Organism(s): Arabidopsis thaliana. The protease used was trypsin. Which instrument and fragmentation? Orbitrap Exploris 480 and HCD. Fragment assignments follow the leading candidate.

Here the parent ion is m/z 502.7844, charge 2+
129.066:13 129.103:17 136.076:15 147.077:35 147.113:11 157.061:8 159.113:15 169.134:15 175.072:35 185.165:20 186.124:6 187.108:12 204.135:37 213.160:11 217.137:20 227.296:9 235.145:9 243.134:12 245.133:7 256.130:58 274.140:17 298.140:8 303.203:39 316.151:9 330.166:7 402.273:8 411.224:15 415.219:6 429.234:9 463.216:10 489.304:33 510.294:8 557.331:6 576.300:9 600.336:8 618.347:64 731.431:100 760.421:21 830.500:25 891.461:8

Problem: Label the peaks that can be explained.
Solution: y1+ 147.11, y2+ 204.14, y3+ 303.20, y4+ 402.27, y5+ 489.30, y6+ 618.35, y7+ 731.43, y8+ 830.50, b2+ 175.07, b3+ 274.14, y1-H2O+ 129.10, y2-H2O+ 186.12, y2-NH3+ 187.11, y6-H2O+ 600.34, b2-H2O+ 157.06, b3-H2O+ 256.13, a2+ 147.08, int. VL-CO 185.17, int. VL 213.16, int. LE 243.13, int. ESV-H2O 298.14, int. ESV 316.15, int. LES 330.17, int. ESVV 415.22, int. SVLE 429.23

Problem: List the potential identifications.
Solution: SSVLESVVGK - high

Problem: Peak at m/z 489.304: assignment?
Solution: m/z 489.304 is assigned as y5+, that is, the last 5 residues (SVVGK), charge 1+.